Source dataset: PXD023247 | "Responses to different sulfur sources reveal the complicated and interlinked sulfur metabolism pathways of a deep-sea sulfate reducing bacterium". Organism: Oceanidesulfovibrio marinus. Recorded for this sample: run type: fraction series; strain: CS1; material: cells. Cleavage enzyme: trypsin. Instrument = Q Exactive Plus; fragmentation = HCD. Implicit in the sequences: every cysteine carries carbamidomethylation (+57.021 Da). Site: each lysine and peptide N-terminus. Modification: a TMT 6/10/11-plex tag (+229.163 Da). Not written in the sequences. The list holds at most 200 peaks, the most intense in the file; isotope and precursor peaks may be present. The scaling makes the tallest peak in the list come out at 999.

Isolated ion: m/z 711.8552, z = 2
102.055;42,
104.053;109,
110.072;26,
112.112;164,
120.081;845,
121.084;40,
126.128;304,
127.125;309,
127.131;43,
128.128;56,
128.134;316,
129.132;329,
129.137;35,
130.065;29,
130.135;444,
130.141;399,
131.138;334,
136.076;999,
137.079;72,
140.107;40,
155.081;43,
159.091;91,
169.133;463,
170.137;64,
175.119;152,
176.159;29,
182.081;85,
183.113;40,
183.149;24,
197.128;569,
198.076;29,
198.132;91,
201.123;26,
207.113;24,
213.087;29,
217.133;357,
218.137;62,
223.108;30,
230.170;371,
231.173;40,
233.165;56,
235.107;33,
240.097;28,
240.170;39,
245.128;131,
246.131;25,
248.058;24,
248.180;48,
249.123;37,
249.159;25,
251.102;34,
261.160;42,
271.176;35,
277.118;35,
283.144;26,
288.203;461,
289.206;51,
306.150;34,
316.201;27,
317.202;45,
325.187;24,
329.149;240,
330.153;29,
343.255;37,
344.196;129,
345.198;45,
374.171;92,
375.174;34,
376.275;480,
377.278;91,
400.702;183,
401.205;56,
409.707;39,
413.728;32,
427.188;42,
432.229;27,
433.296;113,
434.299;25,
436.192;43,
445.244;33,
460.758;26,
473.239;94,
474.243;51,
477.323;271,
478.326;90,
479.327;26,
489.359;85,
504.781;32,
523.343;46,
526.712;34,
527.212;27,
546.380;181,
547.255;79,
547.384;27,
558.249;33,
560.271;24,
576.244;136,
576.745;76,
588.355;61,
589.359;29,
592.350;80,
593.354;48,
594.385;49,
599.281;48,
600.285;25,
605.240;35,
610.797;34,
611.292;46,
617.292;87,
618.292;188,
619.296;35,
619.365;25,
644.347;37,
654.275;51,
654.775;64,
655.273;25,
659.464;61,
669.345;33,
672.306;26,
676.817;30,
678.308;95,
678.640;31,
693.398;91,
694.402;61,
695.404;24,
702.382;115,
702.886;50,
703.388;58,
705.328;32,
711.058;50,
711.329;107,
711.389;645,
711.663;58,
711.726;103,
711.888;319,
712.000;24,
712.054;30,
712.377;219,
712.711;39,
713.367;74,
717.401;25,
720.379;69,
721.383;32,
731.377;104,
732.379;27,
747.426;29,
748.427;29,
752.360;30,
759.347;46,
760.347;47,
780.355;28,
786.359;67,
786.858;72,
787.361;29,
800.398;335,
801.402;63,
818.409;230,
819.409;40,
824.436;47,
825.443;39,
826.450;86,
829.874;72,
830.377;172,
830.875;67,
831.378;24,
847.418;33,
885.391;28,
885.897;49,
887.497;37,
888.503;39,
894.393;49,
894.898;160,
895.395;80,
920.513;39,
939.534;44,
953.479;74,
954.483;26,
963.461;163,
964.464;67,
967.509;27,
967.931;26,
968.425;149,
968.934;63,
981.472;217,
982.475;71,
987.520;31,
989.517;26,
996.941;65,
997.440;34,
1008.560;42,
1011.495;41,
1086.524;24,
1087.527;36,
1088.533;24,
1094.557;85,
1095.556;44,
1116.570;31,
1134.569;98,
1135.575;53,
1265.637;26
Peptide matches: {"SDDAISYIFY": "99%"}
Modified residues: only the fixed ones | Chemical formula: C64[13C]4H96N11[15N]O21 | Error: +2.9 ppm | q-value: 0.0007 | Cleavage: one end was not made by the enzyme
Peak assignments:
Y immonium: 136.08
F immonium: 120.08
tag reporter: 130.14
tag reporter: 130.14
intact tag: 230.17
b6-18: 800.40
tag reporter: 131.14
tag reporter: 129.13
tag reporter: 128.13
tag reporter: 127.13
tag reporter: 126.13
y2: 329.15
b6: 818.41
b7: 981.47
b4: 618.29
b7-18: 963.46
b5: 731.38
y1: 182.08
b8: 1094.56
b3: 547.26
a7: 953.48
Y immonium M+1: 137.08
b7 M+1: 982.48
b7-18 M+1: 964.46
b6-18 M+1: 801.40
tag reporter: 128.13
b1: 317.20
b8 M+1: 1095.56
tag reporter: 127.13
F immonium M+1: 121.08
intact tag M+1: 231.17
b6 M+1: 819.41
b4 M+1: 619.30
tag reporter: 129.14
y2 M+1: 330.15
b2: 432.23
b5 M+1: 732.38
a7 M+1: 954.48